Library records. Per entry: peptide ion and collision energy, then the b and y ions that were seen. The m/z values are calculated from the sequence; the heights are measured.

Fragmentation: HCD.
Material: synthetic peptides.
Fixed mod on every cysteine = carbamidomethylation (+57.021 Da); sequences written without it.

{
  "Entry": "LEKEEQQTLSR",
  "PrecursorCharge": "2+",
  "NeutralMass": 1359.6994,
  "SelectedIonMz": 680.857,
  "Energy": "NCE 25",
  "mz_values": [175.119, 243.134, 262.151, 371.229, 375.235, 476.283, 500.271, 559.794, 604.341, 624.315, 629.314, 732.400, 757.373, 861.442, 885.431, 986.479, 990.485, 1099.563, 1118.580, 1186.595, 1247.623],
  "intensity_values": [4, 10, 8, 5, 4, 9, 13, 100, 9, 21, 10, 14, 4, 20, 3, 2, 31, 3, 10, 2, 1],
  "label": ["y1", "b2", "y2", "b3", "y3", "y4", "b4", "y9++", "y5", "y10++", "b5", "y6", "b6", "y7", "b7", "b8", "y8", "b9", "y9", "b10", "y10"]
}

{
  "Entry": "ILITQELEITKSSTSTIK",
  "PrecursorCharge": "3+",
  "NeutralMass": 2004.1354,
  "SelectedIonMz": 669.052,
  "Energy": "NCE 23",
  "mz_values": [147.113, 227.175, 340.259, 441.307, 533.311, 597.832, 636.356, 654.374, 718.896, 723.388, 782.925, 833.449, 889.991, 946.533, 1065.615],
  "intensity_values": [2, 30, 4, 2, 2, 2, 2, 3, 8, 2, 13, 53, 100, 14, 1],
  "label": ["y1", "b2", "b3", "b4", "y10++", "y11++", "y6", "y12++", "y13++", "y7", "y14++", "y15++", "y16++", "y17++", "y10"]
}

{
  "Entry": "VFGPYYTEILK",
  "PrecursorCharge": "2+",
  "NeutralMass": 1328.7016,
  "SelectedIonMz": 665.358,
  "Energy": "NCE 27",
  "mz_values": [147.113, 247.144, 260.197, 304.166, 513.779, 542.290, 603.371, 615.824, 766.435, 929.498, 1026.551, 1083.572, 1230.641],
  "intensity_values": [27, 52, 17, 16, 71, 55, 21, 17, 32, 19, 26, 100, 18],
  "label": ["y1", "b2", "y2", "b3", "y8++", "y9++", "y5", "y10++", "y6", "y7", "y8", "y9", "y10"]
}

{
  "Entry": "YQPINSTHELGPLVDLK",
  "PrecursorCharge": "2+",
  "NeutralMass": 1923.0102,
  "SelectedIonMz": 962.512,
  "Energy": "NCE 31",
  "mz_values": [147.113, 260.197, 292.129, 375.224, 389.182, 474.292, 502.266, 560.822, 587.376, 684.429, 711.883, 741.451, 768.425, 816.951, 854.535, 941.448, 983.577, 1070.490, 1120.636, 1183.574, 1221.684, 1240.596, 1308.716, 1337.648, 1422.759, 1535.843, 1632.896, 1664.828],
  "intensity_values": [25, 60, 68, 36, 5, 14, 3, 4, 3, 17, 13, 38, 4, 100, 25, 3, 17, 9, 23, 7, 12, 7, 15, 2, 22, 3, 33, 6],
  "label": ["y1", "y2", "b2", "y3", "b3", "y4", "b4", "y10++", "y5", "y6", "y13++", "y7", "y14++", "y15++", "y8", "b8", "y9", "b9", "y10", "b10", "y11", "b11", "y12", "b12", "y13", "y14", "y15", "b15"]
}

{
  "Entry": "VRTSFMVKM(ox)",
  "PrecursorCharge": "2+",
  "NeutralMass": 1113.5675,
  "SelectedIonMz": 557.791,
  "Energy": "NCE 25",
  "mz_values": [166.053, 294.148, 361.686, 393.217, 444.257, 475.268, 508.257, 524.257, 591.325, 722.365, 821.434, 859.405, 949.529],
  "intensity_values": [45, 32, 2, 8, 2, 3, 2, 2, 7, 28, 100, 4, 45],
  "label": ["y1", "y2", "b6++", "y3", "b4", "b8++", "y8++", "y4", "b5", "b6", "b7", "y7", "b8"]
}

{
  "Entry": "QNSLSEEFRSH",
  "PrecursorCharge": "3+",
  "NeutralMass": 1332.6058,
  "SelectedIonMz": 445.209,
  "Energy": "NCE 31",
  "mz_values": [156.077, 243.109, 273.643, 330.141, 338.164, 399.210, 402.685, 446.201, 502.743, 530.257, 546.278, 589.775, 603.281, 659.299, 675.321, 788.342, 804.363, 891.396, 1004.480],
  "intensity_values": [32, 14, 26, 1, 15, 16, 15, 100, 11, 1, 57, 4, 2, 2, 68, 1, 21, 45, 3],
  "label": ["y1", "y2", "y4++", "b3", "y5++", "y3", "y6++", "y7++", "y8++", "b5", "y4", "b10++", "y10++", "b6", "y5", "b7", "y6", "y7", "y8"]
}

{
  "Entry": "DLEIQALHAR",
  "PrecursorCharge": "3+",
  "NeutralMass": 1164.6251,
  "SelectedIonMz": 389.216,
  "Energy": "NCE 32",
  "mz_values": [175.119, 192.111, 229.118, 246.156, 248.653, 284.172, 348.201, 383.215, 404.743, 496.299, 567.336, 695.395],
  "intensity_values": [85, 16, 28, 32, 7, 6, 8, 73, 6, 53, 100, 64],
  "label": ["y1", "y3++", "b2", "y2", "y4++", "y5++", "y6++", "y3", "y7++", "y4", "y5", "y6"]
}

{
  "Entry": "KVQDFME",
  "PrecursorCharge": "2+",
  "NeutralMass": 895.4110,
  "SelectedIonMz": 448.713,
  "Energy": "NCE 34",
  "mz_values": [148.060, 228.171, 236.132, 279.101, 356.229, 471.256, 618.325, 749.365],
  "intensity_values": [100, 3, 1, 10, 9, 22, 29, 5],
  "label": ["y1", "b2", "b4++", "y2", "b3", "b4", "b5", "b6"]
}

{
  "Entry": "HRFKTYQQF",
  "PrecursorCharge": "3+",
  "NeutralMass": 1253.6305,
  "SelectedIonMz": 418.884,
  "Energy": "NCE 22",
  "mz_values": [166.086, 294.145, 417.224, 481.254, 545.283],
  "intensity_values": [63, 5, 13, 70, 100],
  "label": ["y1", "y2", "b6++", "b7++", "b8++"]
}

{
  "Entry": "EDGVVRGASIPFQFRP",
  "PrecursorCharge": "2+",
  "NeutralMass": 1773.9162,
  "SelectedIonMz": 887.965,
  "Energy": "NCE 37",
  "mz_values": [116.071, 302.098, 401.167, 656.336, 694.367, 765.931, 791.420, 823.444, 830.434, 904.504, 984.511, 991.536, 1119.595, 1356.691],
  "intensity_values": [13, 13, 10, 9, 13, 100, 43, 9, 29, 9, 25, 13, 29, 9],
  "label": ["y1", "b3", "b4", "b6", "y5", "y14++", "y6", "y15++", "b15++", "y7", "b10", "y8", "y10", "b13"]
}

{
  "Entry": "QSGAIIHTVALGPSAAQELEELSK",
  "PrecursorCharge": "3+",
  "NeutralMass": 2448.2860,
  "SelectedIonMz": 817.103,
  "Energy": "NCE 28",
  "mz_values": [147.113, 216.098, 234.145, 273.119, 344.156, 347.229, 404.719, 454.253, 457.241, 476.271, 488.253, 489.772, 546.314, 559.290, 570.325, 574.825, 602.806, 605.314, 623.351, 651.333, 666.867, 679.844, 702.386, 707.383, 718.398, 736.386, 737.904, 771.904, 801.934, 808.431, 847.441, 866.455, 907.500, 940.492, 975.499, 978.537, 997.034, 1046.536, 1091.621, 1117.573, 1148.642, 1161.121, 1204.606, 1301.658, 1358.680, 1471.764, 1542.801, 1641.869],
  "intensity_values": [8, 13, 26, 2, 5, 15, 9, 12, 4, 18, 6, 30, 6, 2, 2, 12, 1, 20, 2, 100, 5, 40, 4, 5, 27, 11, 5, 3, 2, 7, 34, 4, 9, 6, 36, 21, 2, 49, 20, 25, 22, 4, 14, 30, 31, 7, 6, 1],
  "label": ["y1", "b2", "y2", "b3", "b4", "y3", "b8++", "b9++", "b5", "y4", "y8++", "b10++", "b11++", "y10++", "b6", "b12++", "y11++", "y5", "b13++", "y12++", "b14++", "y13++", "b15++", "b7", "y6", "y14++", "b16++", "y15++", "b17++", "b8", "y7", "b18++", "b9", "y18++", "y8", "b10", "y19++", "y9", "b11", "y10", "b12", "y23++", "y11", "y12", "y13", "y14", "y15", "y16"]
}